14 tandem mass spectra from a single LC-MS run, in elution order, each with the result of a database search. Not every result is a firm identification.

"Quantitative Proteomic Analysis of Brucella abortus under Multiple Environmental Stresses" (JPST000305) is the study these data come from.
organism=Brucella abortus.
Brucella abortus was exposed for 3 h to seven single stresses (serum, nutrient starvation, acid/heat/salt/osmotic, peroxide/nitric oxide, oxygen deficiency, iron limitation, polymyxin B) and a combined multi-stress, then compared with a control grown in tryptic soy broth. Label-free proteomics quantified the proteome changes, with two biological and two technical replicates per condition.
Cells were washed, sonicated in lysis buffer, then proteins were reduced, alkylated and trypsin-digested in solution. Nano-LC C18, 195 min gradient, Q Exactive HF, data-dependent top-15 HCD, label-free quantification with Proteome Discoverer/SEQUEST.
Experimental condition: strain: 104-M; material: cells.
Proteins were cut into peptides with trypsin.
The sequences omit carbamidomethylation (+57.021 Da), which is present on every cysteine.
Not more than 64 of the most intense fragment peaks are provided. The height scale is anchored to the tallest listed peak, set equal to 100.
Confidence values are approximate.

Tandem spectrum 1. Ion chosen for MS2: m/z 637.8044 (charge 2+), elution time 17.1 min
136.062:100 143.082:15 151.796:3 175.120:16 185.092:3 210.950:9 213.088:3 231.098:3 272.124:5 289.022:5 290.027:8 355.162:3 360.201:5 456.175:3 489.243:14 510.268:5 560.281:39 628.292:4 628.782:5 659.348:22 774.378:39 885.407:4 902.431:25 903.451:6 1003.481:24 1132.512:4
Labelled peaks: none made
Possible sequences: no reliable match

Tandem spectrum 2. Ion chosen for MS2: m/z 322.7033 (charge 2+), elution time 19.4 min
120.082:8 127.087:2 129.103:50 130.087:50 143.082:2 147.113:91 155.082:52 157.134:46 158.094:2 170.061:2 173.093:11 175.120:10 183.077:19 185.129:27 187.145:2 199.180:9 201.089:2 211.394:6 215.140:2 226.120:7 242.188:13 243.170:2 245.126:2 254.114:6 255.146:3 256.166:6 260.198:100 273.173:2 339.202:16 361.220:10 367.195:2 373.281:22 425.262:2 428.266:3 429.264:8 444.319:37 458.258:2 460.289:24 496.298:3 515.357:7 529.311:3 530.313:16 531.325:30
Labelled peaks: none made
Possible sequences: no confident match

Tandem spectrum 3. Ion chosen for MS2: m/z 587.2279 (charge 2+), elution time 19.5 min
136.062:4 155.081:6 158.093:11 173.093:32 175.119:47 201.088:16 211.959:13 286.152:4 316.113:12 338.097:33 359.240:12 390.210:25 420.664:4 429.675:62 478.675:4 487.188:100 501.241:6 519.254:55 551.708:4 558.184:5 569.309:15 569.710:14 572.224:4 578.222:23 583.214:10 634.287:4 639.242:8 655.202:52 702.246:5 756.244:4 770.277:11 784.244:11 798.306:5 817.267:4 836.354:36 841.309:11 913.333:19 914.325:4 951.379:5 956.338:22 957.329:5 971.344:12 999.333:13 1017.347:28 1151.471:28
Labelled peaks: none made
Possible sequences: no reliable match

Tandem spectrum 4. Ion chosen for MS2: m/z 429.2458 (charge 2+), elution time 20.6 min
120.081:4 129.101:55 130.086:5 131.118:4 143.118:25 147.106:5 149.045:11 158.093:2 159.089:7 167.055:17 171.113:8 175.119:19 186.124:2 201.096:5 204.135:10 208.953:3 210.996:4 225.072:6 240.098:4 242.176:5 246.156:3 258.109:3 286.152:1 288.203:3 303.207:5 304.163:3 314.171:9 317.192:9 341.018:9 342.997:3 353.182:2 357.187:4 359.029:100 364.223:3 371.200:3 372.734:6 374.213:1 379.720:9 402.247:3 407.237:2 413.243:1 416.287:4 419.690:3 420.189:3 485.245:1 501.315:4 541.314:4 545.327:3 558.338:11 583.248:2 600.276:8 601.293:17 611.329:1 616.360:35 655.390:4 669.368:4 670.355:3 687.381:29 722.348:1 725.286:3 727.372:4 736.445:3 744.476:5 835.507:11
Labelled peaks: 175.119 (y1 +R), 246.156 (y2 +A), 317.192 (y3 +A), 558.338 (y5 +QL), 687.381 (y6 +E), 171.113 (b2 +AV), 158.093 (y1-NH3), 541.314 (y5-NH3), 669.368 (y6-H2O), 670.355 (y6-NH3), 143.118 (a2)
Possible sequences:
1. AVEQLAAR [0.85]
Molecular formula: C36H64N12O12
Mass error: +0.4 ppm
Matched intensity: 21%
Probable co-eluting peptide: RAEQDAAGWKPAEER (4+, m/z 429.21): 304.163 (y2), 357.187 (b3), 485.245 (b4), 600.276 (b5), 601.293 (y5)

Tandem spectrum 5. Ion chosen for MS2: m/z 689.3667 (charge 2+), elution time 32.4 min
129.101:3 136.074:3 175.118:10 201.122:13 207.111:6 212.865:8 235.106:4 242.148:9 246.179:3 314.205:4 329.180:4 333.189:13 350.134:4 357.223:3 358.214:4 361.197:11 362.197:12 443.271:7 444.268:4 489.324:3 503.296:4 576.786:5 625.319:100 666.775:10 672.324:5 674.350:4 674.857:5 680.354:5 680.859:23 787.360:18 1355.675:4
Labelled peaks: none made
Possible sequences: unknown

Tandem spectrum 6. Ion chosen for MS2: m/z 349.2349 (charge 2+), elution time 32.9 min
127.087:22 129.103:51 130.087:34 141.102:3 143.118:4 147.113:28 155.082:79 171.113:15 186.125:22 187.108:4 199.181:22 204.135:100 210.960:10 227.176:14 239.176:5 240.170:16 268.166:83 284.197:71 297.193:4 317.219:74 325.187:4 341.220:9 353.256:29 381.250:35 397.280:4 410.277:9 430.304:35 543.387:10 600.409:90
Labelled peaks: 147.113 (y1 +K), 204.135 (y2 +G), 317.219 (y3 +I), 430.304 (y4 +I), 543.387 (y5 +I), 600.409 (y6 +G), 155.082 (b2 +PG), 268.166 (b3 +I), 381.250 (b4 +I), 129.103 (y1-H2O), 130.087 (y1-NH3), 186.125 (y2-H2O), 187.108 (y2-NH3), 127.087 (a2), 240.170 (a3), 353.256 (a4), 143.118 (GI-CO internal), 171.113 (GI internal), 199.181 (II-CO internal), 227.176 (II internal), 284.197 (GII internal), 397.280 (GIII internal)
Possible sequences:
1. PGIIIGK [0.90]
Molecular formula: C33H60N8O8
Mass error: +2.6 ppm
Matched intensity: 95%

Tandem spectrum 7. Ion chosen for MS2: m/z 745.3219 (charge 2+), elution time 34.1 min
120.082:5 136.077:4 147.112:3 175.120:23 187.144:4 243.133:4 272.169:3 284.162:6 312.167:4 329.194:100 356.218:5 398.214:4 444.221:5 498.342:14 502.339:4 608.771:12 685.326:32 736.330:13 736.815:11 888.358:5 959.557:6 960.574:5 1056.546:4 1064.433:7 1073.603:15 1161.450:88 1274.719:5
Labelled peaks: none made
Possible sequences: not identified

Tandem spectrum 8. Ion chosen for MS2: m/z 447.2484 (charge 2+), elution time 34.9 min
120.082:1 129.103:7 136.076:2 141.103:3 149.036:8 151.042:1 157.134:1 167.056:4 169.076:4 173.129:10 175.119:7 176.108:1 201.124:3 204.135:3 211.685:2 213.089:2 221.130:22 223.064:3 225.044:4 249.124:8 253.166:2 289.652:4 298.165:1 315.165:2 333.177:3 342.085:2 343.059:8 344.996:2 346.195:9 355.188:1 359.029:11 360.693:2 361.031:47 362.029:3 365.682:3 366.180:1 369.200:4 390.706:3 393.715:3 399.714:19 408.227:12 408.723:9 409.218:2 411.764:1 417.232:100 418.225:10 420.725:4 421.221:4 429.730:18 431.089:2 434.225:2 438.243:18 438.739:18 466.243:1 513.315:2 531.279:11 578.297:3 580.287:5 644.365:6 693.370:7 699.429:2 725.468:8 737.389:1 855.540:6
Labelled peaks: 175.119 (y1 +R), 466.243 (y3 +YQ), 580.287 (y4 +N), 693.370 (y5 +L), 201.124 (b2 +SL), 173.129 (a2), 438.243 (parent-H2O²⁺), 136.076 (immonium Y)
Possible sequences:
1. SLLNYQR [0.45]

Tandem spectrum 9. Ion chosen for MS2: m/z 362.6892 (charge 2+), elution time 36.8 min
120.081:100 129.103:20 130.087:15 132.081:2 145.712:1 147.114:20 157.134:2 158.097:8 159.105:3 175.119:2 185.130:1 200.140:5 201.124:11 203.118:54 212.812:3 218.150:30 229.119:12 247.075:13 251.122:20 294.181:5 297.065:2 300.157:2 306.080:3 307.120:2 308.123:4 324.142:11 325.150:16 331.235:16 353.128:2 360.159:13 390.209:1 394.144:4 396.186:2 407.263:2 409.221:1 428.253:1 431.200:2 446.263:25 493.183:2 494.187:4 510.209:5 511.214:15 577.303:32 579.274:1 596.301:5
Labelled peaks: none made
Possible sequences: no confident match

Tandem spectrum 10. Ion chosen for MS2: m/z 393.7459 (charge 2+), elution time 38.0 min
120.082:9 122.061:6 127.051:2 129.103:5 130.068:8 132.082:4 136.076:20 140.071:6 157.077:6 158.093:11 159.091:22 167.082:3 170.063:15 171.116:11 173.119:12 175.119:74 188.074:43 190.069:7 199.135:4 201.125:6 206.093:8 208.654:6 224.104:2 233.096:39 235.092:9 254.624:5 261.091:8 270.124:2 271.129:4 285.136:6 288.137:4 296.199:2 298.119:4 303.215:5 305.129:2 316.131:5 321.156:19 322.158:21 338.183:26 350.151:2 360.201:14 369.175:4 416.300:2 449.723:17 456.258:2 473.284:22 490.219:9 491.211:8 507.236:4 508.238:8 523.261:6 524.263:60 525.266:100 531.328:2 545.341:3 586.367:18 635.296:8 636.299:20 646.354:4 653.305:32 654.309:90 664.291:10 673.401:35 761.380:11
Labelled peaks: 175.119 (y1 +R), 360.201 (y3 +GQ), 473.284 (y4 +L), 586.367 (y5 +I), 673.401 (y6 +S), 201.125 (b2 +IS), 158.093 (y1-NH3), 456.258 (y4-NH3), 296.199 (b3-H2O)
Possible sequences:
1. ISILGQR [0.90]
Molecular formula: C34H63N11O10
Mass error: +1.7 ppm
Matched intensity: 20%

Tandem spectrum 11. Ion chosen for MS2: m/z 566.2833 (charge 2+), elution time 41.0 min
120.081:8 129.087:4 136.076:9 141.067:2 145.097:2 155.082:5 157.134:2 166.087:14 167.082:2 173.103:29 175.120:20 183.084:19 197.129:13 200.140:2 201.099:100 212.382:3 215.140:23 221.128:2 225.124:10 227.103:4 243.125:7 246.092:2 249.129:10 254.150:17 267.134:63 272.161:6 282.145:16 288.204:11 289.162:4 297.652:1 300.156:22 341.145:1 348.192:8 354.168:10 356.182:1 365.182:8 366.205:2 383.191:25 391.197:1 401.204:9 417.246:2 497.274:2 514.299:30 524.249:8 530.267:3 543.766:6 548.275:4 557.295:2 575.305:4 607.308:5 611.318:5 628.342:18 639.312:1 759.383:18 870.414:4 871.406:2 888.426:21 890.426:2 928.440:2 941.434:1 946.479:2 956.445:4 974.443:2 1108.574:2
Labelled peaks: none made
Possible sequences: none found
Seems to contain ions of: ELEMNPELR (2+, m/z 565.78): 175.120 (y1), 288.204 (y2), 417.246 (y3), 514.299 (y4), 628.342 (y5), 759.383 (y6), 888.426 (y7), 956.445 (b8)

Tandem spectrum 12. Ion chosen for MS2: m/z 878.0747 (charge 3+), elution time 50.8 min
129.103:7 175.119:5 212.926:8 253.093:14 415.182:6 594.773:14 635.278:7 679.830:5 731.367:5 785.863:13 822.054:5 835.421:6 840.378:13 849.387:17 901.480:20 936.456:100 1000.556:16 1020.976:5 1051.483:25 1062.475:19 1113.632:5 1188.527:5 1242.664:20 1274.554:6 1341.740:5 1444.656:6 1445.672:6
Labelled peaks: none made
Possible sequences: no confident match

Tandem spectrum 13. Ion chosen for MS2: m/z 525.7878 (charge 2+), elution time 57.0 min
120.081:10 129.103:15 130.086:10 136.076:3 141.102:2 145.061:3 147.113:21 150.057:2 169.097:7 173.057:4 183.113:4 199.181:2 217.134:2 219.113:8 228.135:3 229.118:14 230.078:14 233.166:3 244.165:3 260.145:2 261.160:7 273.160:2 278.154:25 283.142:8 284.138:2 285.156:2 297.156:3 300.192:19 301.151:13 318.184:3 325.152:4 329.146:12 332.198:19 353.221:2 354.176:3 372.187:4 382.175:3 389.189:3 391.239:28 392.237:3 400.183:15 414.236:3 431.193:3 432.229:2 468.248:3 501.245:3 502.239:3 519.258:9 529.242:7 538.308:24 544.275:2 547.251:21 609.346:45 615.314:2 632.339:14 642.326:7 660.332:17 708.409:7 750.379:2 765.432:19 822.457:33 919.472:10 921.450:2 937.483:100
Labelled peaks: none made
Possible sequences: no confident match

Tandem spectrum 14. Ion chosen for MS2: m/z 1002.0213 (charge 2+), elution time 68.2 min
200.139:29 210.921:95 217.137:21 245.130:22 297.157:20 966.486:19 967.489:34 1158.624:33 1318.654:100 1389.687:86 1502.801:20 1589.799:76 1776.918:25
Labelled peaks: 1158.624 (y9), 1318.654 (y10 +C), 1389.687 (y11 +A), 1589.799 (y13 +SL), 297.157 (b3-H2O), 200.139 (a2)
Possible sequences:
1. QVSVSLACSWQQVEILR [0.90]
Molecular formula: C87H143N25O27S
Mass error: -1.3 ppm
Matched intensity: 59%